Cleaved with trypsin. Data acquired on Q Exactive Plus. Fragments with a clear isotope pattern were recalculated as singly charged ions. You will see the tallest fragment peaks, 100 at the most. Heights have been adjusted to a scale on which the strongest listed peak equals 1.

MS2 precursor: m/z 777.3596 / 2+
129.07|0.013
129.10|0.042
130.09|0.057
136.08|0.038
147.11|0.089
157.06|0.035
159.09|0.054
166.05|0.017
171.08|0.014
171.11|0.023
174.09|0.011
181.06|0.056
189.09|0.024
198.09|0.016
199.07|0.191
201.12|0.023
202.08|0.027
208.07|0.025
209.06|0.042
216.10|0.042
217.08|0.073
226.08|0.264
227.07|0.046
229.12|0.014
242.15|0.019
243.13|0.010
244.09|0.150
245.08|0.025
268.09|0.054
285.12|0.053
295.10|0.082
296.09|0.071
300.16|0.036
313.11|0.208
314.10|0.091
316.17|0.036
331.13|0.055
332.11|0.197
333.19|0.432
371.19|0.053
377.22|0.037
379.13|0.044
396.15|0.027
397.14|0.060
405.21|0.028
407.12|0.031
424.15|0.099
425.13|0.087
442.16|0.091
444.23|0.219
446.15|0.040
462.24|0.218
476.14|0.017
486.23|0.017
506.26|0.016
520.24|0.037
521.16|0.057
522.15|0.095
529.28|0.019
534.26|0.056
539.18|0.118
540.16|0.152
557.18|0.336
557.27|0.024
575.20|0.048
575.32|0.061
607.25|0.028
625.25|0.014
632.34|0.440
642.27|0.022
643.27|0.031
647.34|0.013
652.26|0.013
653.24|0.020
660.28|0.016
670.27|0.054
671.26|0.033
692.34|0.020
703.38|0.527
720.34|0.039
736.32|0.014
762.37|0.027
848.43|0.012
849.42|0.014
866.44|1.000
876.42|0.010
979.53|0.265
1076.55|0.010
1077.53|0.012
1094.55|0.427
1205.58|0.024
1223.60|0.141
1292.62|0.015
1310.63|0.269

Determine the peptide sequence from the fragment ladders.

Charge 2+ and m/z 777.3596 put the neutral mass of the precursor at 1552.705 Da.

y series, read from the C-terminus, beginning at water plus a proton (19.018):
y1 147.11: +128.09 = K
y2 333.19: +186.08 = W
y3 462.24: +129.05 = E
y4 575.32: +113.08 = L/I
y5 632.34: +57.02 = G
y6 703.38: +71.04 = A
y7 866.44: +163.06 = Y
y8 979.53: +113.09 = L/I
y9 1094.55: +115.02 = D
y10 1223.60: +129.05 = E
y11 1310.63: +87.03 = S
End of the y ladder to MH+: 243.08 = perhaps D + Q, or E + N, or G + W (order unknown)

b series, read from the N-terminus, starting from a proton (1.007):
b2 244.09: +243.08 = perhaps D + Q, or E + N, or G + W (order unknown)
b3 331.13: +87.04 = S
b5 575.20: +244.07 = perhaps D + E, or M(+15.99) + P (order unknown)

That gives <243.08>SEDLYAGLEWK; these steps do not settle the rest. Any L could be I.

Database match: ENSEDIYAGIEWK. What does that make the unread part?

EN accounts for the 243.08 gap (calc. 243.086).
Its calculated mass is 1552.705 Da, and the precursor gives 1552.705.

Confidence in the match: 99%
Assignments: y7 (866.44); y6 (703.38); y5 (632.34); y2 (333.19); y9 (1094.55); b5-H2O (557.18); y11 (1310.63); y8 (979.53); b2-H2O (226.08); y3-H2O (444.23); y3 (462.24); b3-H2O (313.11); int. SED (332.11); int. SE-H2O (199.07); b2 (244.09); y10 (1223.60); b3-NH3 (314.10); b4-H2O (442.16); y1 (147.11); int. SE (217.08); y4 (575.32); y1-NH3 (130.09); b3 (331.13); b6-H2O (670.27); imm. W (159.09); int. AGIE (371.19); b5 (575.20); b2-NH3 (227.07); y1-H2O (129.10); a2 (216.10); int. NSED (446.15); imm. Y (136.08); y2-NH3 (316.17); int. GIE (300.16); int. IYAG (405.21); int. NS (202.08); int. ED (245.08); y10-H2O (1205.58); int. SE-CO (189.09); int. GI (171.11); int. DI-CO (201.12); int. AGI (242.15); int. GIEW (486.23); y11-H2O (1292.62); y7-NH3 (849.42); int. DI (229.12); int. AG (129.07); y7-H2O (848.43); y9-NH3 (1077.53); int. NS-CO (174.09); y9-H2O (1076.55); int. IE (243.13)